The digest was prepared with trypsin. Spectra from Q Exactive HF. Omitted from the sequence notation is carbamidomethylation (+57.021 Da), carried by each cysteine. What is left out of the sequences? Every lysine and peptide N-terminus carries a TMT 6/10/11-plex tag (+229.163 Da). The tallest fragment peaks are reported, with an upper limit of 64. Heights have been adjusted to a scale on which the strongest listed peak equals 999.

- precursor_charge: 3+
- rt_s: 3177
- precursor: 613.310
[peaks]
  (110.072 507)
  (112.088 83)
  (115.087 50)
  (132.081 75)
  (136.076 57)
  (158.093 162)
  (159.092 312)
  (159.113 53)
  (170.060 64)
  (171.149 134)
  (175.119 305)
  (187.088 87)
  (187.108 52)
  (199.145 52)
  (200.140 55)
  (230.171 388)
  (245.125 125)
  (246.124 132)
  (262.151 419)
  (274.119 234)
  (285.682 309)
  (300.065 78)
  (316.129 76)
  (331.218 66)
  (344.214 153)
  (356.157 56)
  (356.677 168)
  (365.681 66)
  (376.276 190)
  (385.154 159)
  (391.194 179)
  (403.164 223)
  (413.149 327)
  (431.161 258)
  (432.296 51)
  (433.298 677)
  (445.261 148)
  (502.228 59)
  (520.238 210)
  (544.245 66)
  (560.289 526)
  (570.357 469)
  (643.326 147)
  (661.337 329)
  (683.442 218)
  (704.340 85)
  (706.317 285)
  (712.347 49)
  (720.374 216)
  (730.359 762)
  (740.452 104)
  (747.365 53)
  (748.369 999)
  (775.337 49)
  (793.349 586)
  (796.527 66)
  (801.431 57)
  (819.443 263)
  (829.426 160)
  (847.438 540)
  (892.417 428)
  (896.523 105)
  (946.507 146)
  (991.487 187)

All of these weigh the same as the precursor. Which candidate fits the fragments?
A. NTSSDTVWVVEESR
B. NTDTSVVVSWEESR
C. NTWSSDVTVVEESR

(B)
Matched b and y ions stand at 6 for A, 15 for B and 6 for C.

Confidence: 0.99
Explained peaks: b5 (748.369), b5-H2O (730.359), y6 (793.349), b6 (847.438), b3 (560.289), y7 (892.417), y2 (262.151), cleaved tag (230.171), b4 (661.337), W immonium (159.092), y1 (175.119), y5 (706.317), a6 (819.443), internal SW (274.119), internal SWE (403.164), a5 (720.374), y4 (520.238), y8 (991.487), y3 (391.194), y1-NH3 (158.093), b6-H2O (829.426), internal SWE-H2O (385.154), b1 (344.214), b2 (445.261), b4-H2O (643.326), b7 (946.507), internal VV-CO (171.149), internal SW-CO (246.124), y2-NH3 (245.125), R-NH3 immonium (112.088), internal WE (316.129), y4-H2O (502.228), internal SV-CO (159.113), internal SV (187.108), internal VV (199.145), y6-H2O (775.337)